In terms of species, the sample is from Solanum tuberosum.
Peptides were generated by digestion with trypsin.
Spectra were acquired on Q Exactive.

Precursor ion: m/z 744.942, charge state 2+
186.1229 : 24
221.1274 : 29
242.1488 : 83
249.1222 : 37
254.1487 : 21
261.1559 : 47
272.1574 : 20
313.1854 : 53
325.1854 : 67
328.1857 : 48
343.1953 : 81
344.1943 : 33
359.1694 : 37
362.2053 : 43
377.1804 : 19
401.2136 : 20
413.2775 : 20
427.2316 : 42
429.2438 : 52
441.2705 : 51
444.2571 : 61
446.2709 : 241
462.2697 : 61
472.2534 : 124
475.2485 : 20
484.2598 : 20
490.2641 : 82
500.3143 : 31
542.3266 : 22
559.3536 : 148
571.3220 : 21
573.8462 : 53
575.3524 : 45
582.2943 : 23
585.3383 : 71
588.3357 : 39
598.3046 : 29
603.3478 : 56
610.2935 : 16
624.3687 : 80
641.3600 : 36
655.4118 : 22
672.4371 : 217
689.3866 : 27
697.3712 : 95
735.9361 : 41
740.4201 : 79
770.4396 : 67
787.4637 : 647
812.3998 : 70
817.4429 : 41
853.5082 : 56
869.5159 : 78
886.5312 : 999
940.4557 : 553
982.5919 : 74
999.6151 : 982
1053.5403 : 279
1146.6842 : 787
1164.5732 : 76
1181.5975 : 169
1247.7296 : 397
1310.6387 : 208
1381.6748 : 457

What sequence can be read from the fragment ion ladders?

From precursor m/z 744.942 and charge 2+, the neutral mass comes to 1487.869 Da.

y series, C-terminal end first, starting from the mass of water plus a proton (19.018):
y2 261.1559: +242.1381 = a gap consistent with E + L/I, or K + N
y3 446.2709: +185.1150 = K(+57.02)
y4 559.3536: +113.0827 = L/I
y5 672.4371: +113.0835 = L/I
y6 787.4637: +115.0266 = D
y7 886.5312: +99.0675 = V
y8 999.6151: +113.0839 = L/I
y9 1146.6842: +147.0691 = F
y10 1247.7296: +101.0454 = T
From the final y ion to the whole peptide (MH+): 241.15 = a gap consistent with L/I + Q

b series, N-terminal end first, starting from the mass of a proton (1.007):
b(n) 242.1488: +241.1415 = a gap consistent with L/I + Q
b(n) 343.1953: +101.0465 = T
b(n) 490.2641: +147.0688 = F
b(n) 603.3478: +113.0837 = L/I
b(n) 817.4429: +214.0951 = a gap consistent with D + V

So far the sequence reads <241.1415>TFLVDLLK[Carbamidomethyl]<242.1381>, with masses in place of the unread parts. Read L as L or I.

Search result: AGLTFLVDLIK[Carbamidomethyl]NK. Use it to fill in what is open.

Gap 241.1415 -> AGL (241.143)
Gap 242.1381 -> NK (242.138)
The whole peptide comes to 1487.871 Da, against 1487.869 measured.

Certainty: 90%
What each peak is: {"int(TF-CO)": 221.1274, "b3": 242.1488, "int(TF)": 249.1222, "int(GLT-H2O)": 254.1487, "y2": 261.1559, "int(GLT)": 272.1574, "b4-H2O": 325.1854, "int(LVD)": 328.1857, "b4": 343.1953, "int(LTF-H2O)": 344.1943, "int(LTF)": 362.2053, "y3-NH3": 429.2438, "int(LVDL)": 441.2705, "y3": 446.2709, "a5": 462.2697, "b5-H2O": 472.2534, "b5": 490.2641, "y8++": 500.3143, "y4-NH3": 542.3266, "y4": 559.3536, "y9++": 573.8462, "a6": 575.3524, "b6-H2O": 585.3383, "b6": 603.3478, "y10++": 624.3687, "y5-NH3": 655.4118, "y5": 672.4371, "prec-H2O++": 735.9361, "y6-NH3": 770.4396, "y6": 787.4637, "b8": 817.4429, "y7": 886.5312, "y8-NH3": 982.5919, "y8": 999.6151, "y9": 1146.6842, "y10": 1247.7296}